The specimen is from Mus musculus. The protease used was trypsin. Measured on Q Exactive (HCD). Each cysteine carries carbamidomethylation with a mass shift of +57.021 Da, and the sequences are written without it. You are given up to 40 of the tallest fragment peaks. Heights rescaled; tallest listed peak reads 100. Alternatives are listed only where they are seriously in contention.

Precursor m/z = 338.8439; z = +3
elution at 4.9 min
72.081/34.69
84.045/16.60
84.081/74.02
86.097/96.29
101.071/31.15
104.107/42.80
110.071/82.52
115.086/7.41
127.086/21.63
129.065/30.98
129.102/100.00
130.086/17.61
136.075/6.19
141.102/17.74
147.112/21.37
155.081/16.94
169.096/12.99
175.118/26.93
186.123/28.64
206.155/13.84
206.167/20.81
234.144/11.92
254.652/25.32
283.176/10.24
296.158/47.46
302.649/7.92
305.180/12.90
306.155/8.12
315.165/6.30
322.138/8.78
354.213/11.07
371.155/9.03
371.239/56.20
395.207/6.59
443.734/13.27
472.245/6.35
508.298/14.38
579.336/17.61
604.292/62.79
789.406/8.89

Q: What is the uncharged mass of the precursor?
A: It is 1013.510 Da, since (m/z − 1.00728) × 3 gives that value.

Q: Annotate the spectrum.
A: 129.102 y1-18 | 84.081 imm(K-17) | 604.292 y6 | 296.158 y9^3 | 101.071 a2 | 129.065 b2 | 147.112 y1 | 130.086 y1-17 | 443.734 y9^2 | 305.180 y3 | 234.144 y2 | 283.176 int. PGK | 371.155 int. PSDA | 789.406 y8 | 302.649 y6^2 | 395.207 y8^2 | 472.245 y10^2 | 315.165 y10^3

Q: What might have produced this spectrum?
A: AGPGKPSDASK - 99%